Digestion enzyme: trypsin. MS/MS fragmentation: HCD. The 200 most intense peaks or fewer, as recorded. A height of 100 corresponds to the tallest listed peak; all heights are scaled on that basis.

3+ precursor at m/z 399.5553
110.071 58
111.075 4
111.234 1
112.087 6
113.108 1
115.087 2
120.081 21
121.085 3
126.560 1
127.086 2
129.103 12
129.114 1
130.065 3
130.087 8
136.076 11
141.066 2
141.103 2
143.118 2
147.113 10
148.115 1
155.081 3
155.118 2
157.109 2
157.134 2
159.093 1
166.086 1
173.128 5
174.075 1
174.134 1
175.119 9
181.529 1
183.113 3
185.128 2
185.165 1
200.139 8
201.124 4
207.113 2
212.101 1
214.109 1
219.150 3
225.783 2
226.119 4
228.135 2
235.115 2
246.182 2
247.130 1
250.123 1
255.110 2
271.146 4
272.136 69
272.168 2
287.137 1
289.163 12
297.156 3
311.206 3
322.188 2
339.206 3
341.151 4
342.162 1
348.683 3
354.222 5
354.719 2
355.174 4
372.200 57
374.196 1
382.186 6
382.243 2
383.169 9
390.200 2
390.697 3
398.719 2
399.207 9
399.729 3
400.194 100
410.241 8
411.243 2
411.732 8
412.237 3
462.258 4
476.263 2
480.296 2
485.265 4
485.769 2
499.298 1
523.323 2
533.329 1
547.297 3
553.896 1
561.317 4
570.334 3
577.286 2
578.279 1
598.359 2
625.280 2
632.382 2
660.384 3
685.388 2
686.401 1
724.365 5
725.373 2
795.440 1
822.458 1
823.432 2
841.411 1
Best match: NLFDARPHVK
Conf.: confident
Theoretical neutral mass: 1195.6462 Da
Explained intensity: 27%
Bond coverage: 6 of 9
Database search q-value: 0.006
Observed mass: 1195.644 Da
Order not shown by the fragments: N1-L2, A5-R6, P7-H8
Identified fragments:
| m/z | ion |
|---|---|
| 110.071 | imm(H) |
| 120.081 | imm(F) |
| 129.103 | y1-H2O+ |
| 147.113 | y1+ |
| 411.732 | y7++ |
| 130.087 | y1-NH3+ |
| 200.139 | a2+ |
| 112.087 | imm(R-NH3) |
| 354.222 | y6++ |
| 462.258 | int ARPH |
| 485.265 | y8++ |
| 111.075 | imm(H) isotope |
| 412.237 | y7++ isotope |
| 121.085 | imm(F) isotope |
| 485.769 | y8++ isotope |
| 228.135 | b2+ |
| 476.263 | y8-H2O++ |
| 246.182 | y2+ |
| 480.296 | y4+ |
| 822.458 | y7+ |
| 129.114 | imm(R) |
| 148.115 | y1+ isotope |